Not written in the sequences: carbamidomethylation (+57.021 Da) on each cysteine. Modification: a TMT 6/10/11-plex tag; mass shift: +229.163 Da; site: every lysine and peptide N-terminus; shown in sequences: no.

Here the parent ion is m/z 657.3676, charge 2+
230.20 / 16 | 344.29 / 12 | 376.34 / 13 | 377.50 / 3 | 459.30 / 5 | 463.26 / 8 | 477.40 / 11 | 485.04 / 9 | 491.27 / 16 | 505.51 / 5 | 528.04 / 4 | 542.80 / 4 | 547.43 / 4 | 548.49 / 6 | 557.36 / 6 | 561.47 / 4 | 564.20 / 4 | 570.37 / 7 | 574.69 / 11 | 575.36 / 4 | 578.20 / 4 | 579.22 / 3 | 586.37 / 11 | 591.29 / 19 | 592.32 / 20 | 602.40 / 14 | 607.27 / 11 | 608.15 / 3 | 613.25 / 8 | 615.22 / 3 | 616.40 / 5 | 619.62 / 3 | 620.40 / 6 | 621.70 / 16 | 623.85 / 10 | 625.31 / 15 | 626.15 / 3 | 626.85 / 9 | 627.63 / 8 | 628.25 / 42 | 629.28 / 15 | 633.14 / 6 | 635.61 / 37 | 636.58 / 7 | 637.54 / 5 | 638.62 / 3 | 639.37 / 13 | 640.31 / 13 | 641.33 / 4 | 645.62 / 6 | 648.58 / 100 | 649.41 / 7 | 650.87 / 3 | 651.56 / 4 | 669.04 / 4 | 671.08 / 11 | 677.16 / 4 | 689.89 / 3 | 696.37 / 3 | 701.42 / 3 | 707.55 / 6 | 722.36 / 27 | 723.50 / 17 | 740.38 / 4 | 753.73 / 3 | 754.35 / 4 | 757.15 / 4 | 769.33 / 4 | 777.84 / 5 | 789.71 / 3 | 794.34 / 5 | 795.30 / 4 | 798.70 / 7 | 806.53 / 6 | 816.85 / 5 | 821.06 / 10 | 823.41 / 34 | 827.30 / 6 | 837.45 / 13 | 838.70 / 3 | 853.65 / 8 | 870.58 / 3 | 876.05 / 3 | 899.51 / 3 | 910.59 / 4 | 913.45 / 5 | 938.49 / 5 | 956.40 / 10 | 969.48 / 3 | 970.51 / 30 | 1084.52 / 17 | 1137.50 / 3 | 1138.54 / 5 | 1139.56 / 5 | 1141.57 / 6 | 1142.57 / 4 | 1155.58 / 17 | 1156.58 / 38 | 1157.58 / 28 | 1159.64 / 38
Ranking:
  NFTMNTK (99%)
PTMs: only the fixed ones
Precursor error: -0.7 ppm
Intensity explained: 33%
Backbone bonds with an ion: 6 of 6
Species: Homo sapiens
Observed mass: 1312.721 Da
Stretches of unproven order: none
Identified fragments: y1 (376.34), y2 (477.40), y3 (591.29), y4 (722.36), y5 (823.41), y6 (970.51), b1 (344.29), b2 (491.27), b3 (592.32), b5 (837.45), b6 (938.49), y2-H2O (459.30), b3-NH3 (575.36), a2 (463.26), p-H2O^2+ (648.58), y1 isotope (377.50), y4 isotope (723.50)

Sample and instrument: The sample was prepared from Homo sapiens. Cleavage enzyme: trypsin. The mass spectrometer used was Orbitrap Fusion Lumos, with CID as the fragmentation method. Low-resolution MS/MS; allow 0.5 m/z on fragment masses.